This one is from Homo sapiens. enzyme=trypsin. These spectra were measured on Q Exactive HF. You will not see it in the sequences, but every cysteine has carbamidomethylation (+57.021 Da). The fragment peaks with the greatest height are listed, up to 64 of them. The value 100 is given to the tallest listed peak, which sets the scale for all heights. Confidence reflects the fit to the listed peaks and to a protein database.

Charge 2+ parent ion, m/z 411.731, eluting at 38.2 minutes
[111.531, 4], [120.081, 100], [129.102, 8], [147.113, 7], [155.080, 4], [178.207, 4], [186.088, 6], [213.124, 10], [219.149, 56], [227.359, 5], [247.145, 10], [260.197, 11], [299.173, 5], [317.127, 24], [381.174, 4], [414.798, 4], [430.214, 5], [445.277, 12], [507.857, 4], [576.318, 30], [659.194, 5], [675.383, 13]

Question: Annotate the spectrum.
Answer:
  147.113 y1
  260.197 y2
  445.277 y4
  576.318 y5
  675.383 y6
  247.145 b2
  129.102 y1-18
  219.149 a2
  186.088 internal-GQ
  299.173 internal-GQL
  317.127 internal-MGQ
  430.214 internal-MGQL
  120.081 F immonium

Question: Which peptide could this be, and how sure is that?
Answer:
- FVMGQLK (confidence 0.99)

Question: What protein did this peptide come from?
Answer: Fatty acid desaturase 3 (FADS3, Q9Y5Q0), residues 202 to 208.

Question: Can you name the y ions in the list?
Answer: y1, y2, y4, y5 and y6.

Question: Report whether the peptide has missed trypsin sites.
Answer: It has none.